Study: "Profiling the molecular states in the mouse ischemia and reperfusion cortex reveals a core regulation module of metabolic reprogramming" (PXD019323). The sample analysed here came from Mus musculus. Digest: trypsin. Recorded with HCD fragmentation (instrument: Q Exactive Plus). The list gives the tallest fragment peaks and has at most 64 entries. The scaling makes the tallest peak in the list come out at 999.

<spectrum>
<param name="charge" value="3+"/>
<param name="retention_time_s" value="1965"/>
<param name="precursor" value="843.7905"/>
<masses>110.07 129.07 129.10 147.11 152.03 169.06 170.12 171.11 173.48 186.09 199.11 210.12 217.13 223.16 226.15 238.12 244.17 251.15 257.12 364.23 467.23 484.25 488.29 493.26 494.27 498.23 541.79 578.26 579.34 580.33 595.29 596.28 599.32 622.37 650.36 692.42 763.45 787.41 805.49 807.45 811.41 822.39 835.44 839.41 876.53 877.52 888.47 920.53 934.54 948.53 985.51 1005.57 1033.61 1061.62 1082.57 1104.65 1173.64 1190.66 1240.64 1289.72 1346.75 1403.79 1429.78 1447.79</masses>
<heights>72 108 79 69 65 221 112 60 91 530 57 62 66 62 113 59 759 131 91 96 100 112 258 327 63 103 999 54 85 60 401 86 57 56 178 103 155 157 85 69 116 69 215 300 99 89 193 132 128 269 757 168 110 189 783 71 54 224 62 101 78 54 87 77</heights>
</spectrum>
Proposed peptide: GQAGGK(hib)LHIIEVGTPPTGNQPFPK (confidence 90%)
Modified residues: hydroxyisobutyrylation on K6; Molecular formula: C114H181N31O34; Backbone bonds with an ion: 15 of 23; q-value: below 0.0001
Marked peaks: {"147.11": "y1", "244.17": "y2", "488.29": "y4", "787.41": "y7", "888.47": "y8", "985.51": "y9", "493.26": "y9(2+)", "1082.57": "y10", "541.79": "y10(2+)", "1240.64": "y12", "186.09": "b2", "257.12": "b3", "835.44": "b8", "948.53": "b9", "1061.62": "b10", "1190.66": "b11", "1289.72": "b12", "1346.75": "b13", "1447.79": "b14", "129.10": "y1-H2O", "226.15": "y2-H2O", "599.32": "y5-NH3", "484.25": "y9-H2O(2+)", "169.06": "b2-NH3", "1173.64": "b11-NH3", "1429.78": "b14-H2O", "807.45": "a8", "920.53": "a9", "129.07": "int AG", "171.11": "int TP-CO", "199.11": "int TP", "223.16": "int LH-CO", "251.15": "int LH", "364.23": "int LHI", "467.23": "int PPTGN", "498.23": "int PTGNQ", "595.29": "int PPTGNQ", "110.07": "imm H"}